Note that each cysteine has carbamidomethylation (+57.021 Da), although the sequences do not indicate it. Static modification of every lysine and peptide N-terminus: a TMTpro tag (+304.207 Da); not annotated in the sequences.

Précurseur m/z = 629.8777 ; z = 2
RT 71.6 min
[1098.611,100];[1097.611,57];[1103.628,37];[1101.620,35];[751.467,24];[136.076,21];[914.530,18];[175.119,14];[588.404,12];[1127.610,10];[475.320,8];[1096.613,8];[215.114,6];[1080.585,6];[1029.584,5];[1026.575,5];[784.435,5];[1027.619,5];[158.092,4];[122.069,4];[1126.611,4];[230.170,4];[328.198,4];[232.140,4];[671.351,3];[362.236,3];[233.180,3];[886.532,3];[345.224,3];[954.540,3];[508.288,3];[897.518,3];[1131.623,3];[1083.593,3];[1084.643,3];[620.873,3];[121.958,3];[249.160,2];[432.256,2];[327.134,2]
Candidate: GILYYIGR (confident, 99%)
Monoisotopic mass: 1257.7406 Da
Mass error: +0.2 ppm
Cleavages seen: 7 of 7
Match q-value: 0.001
From protein: Melanoma-associated antigen E1 (Magee1, Q6PCZ4)
Position in protein: 731-738
Species: Mus musculus
Measured neutral mass: 1257.741 Da
Residues the ladder does not order: none
Annotated peaks:
- 136.08: imm(Y)
- 158.09: y1-NH3
- 175.12: y1
- 215.11: y2-NH3
- 232.14: y2
- 328.20: y3-NH3
- 345.22: y3
- 362.24: b1
- 475.32: b2
- 508.29: y4
- 588.40: b3
- 620.87: precursor-H2O²⁺
- 671.35: y5
- 751.47: b4
- 784.44: y6
- 886.53: a5
- 897.52: y7
- 914.53: b5
- 1027.62: b6
- 1084.64: b7

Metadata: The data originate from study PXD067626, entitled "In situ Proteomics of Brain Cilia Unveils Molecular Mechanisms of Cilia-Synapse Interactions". Taxonomy: Mus musculus. Conditions of this sample: extract: streptavidin-enriched biotinylated proteins; fraction: fraction 11. The peptides result from digestion with trypsin. Fragmentation technique: HCD.